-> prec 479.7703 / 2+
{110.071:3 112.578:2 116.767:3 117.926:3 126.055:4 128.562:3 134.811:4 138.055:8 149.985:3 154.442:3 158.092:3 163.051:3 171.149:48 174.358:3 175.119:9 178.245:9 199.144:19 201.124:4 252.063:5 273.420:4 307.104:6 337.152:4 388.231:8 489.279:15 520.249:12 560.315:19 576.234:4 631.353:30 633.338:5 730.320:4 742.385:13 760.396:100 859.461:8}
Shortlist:
1) VVEAATAAAR (confidence 99%)
Formula: C40H71N13O14
Bonds covered: 7 of 9
From protein: Small ribosomal subunit protein bS1 (rpsA, Q8CWR9)
Organism: Streptococcus pneumoniae
Order taken from the database: none
Ion assignments:
760.396 y8
171.149 a2
631.353 y7
560.315 y6
199.144 b2
489.279 y5
742.385 y8-18
175.119 y1
859.461 y9
388.231 y4
158.092 y1-17

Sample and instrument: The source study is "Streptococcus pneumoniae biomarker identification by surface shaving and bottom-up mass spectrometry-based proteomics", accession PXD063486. Biological source: Streptococcus pneumoniae. Conditions of this sample: strain: CCUG 17113; material: intact cells (surface-shaved peptides); medium: Columbia agar with 5% horse blood; time: 18 h (stationary phase); extract: trypsin surface shaving; method: Orbitrap Fusion Lumos, DDA. The protease used was trypsin.